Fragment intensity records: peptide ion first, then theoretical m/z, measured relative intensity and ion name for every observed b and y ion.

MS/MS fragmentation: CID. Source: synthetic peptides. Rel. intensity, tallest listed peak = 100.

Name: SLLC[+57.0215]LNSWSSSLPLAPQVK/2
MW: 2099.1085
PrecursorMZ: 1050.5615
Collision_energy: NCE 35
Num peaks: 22
471.293 44 y4
542.330 10 y5
587.322 2 b5
701.365 2 b6
752.466 100 y7
788.397 2 b7
865.551 10 y8
893.961 3 y16++
950.503 3 y17++
952.583 8 y9
974.476 4 b8
1039.615 8 y10
1126.647 22 y11
1148.541 2 b10
1235.573 3 b11
1312.726 18 y12
1348.657 22 b12
1399.758 6 y13
1513.801 6 y14
1558.793 8 b14
1626.885 2 y15
1629.830 32 b15

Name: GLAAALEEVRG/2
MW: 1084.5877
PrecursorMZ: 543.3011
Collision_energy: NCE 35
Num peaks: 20
171.113 4 b2
232.140 14 y2
242.150 9 b3
313.187 10 b4
331.209 12 y3
384.224 22 b5
422.730 2 y8++
458.248 13 y9++
460.251 20 y4
497.308 40 b6
505.785 100 b10++
514.790 4 y10++
589.294 45 y5
626.351 15 b7
702.378 39 y6
755.393 12 b8
773.415 27 y7
844.452 13 y8
854.462 22 b9
915.489 7 y9

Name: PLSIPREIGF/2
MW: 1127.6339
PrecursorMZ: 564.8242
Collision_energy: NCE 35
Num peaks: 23
166.086 2 y1
211.144 18 b2
223.108 3 y2
298.176 15 b3
336.192 1 y3
359.698 2 y6++
397.232 4 b7++
411.260 10 b4
416.240 2 y7++
453.774 9 b8++
459.756 2 y8++
482.285 18 b9++
508.313 3 b5
516.298 1 y9++
621.336 2 y5
664.414 2 b6
718.388 100 y6
793.457 4 b7
831.472 12 y7
906.541 6 b8
918.504 76 y8
963.562 6 b9
1031.588 6 y9

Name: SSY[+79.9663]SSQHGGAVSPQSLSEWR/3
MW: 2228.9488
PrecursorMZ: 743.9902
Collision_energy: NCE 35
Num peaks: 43
361.198 14 y2
418.101 1 b3
453.227 3 y7++
457.656 2 b8++
486.166 2 b9++
490.241 6 y3
501.754 100 y8++
505.133 3 b4
521.685 15 b10++
545.270 40 y9++
571.219 28 b11++
577.273 28 y4
592.165 2 b5
594.804 6 y10++
614.735 42 b12++
630.323 67 y11++
663.262 6 b13++
687.344 22 y13++
690.357 15 y5
720.224 4 b6
727.291 22 b14++
755.873 4 y14++
770.807 7 b15++
777.389 26 y6
819.903 5 y15++
827.349 17 b16++
857.283 5 b7
863.419 5 y16++
870.865 4 b17++
905.448 13 y7
906.935 8 y17++
914.304 2 b8
935.386 13 b18++
971.325 5 b9
1002.500 65 y8
1028.450 13 y18++
1042.363 20 b10
1071.966 2 y19++
1089.532 52 y9
1141.431 31 b11
1188.601 3 y10
1228.463 19 b12
1259.638 6 y11

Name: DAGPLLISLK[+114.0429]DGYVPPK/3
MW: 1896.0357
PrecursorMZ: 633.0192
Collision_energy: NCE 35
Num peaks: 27
187.071 4 b2
244.166 7 y2
341.218 36 y3
440.287 6 y4
454.230 3 b5
509.272 16 y8++
561.830 6 b10++
565.814 11 y9++
567.314 18 b6
603.350 5 y5
609.330 32 y10++
619.343 20 b11++
647.854 2 b12++
660.372 9 y6
665.872 41 y11++
680.398 14 b7
722.414 14 y12++
729.385 4 b13++
767.430 4 b8
775.398 14 y7
778.956 14 y13++
827.482 24 y14++
855.993 100 y15++
875.972 2 b16++
880.514 4 b9
891.512 6 y16++
1017.536 1 y8

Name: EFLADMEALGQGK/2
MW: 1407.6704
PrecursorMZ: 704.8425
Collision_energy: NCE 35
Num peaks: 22
204.134 10 y2
277.118 14 b2
332.193 21 y3
389.214 100 y4
390.202 20 b3
417.213 2 y8++
461.239 11 b4
502.298 43 y5
566.787 26 y11++
573.336 73 y6
576.266 10 b5
640.321 5 y12++
833.419 44 y8
836.349 19 b7
907.387 22 b8
948.445 95 y9
1019.483 68 y10
1020.471 64 b9
1077.492 19 b10
1132.567 32 y11
1205.551 33 b11
1262.572 6 b12

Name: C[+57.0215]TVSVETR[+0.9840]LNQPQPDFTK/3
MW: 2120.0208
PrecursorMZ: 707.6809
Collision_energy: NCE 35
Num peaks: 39
248.160 8 y2
262.086 4 b2
304.158 7 y5++
361.154 4 b3
395.229 5 y3
416.714 25 y7++
448.186 3 b4
467.719 9 b8++
480.743 6 y8++
510.256 4 y4
524.261 6 b9++
537.764 11 y9++
547.254 9 b5
581.282 13 b10++
594.306 15 y10++
607.309 62 y5
645.311 56 b11++
672.849 15 y11++
676.297 32 b6
693.838 50 b12++
757.867 15 b13++
777.345 6 b7
787.894 4 y13++
806.393 2 b14++
832.420 100 y7
837.428 10 y14++
863.907 5 b15++
880.944 6 y15++
930.479 13 y16++
934.430 16 b8
937.441 17 b16++
960.479 16 y8
987.965 13 b17++
1047.514 8 b9
1074.521 11 y9
1161.557 3 b10
1187.605 5 y10
1289.615 24 b11
1514.727 1 b13

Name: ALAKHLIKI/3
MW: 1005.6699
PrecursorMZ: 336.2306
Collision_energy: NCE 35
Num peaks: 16
132.102 2 y1
185.128 12 b2
243.686 10 y4++
260.197 4 y2
261.163 5 b5++
312.216 2 y5++
317.705 3 b6++
373.281 7 y3
374.247 3 b7++
376.263 3 y6++
411.782 100 y7++
438.295 9 b8++
468.324 25 y8++
486.365 6 y4
521.319 2 b5
623.424 6 y5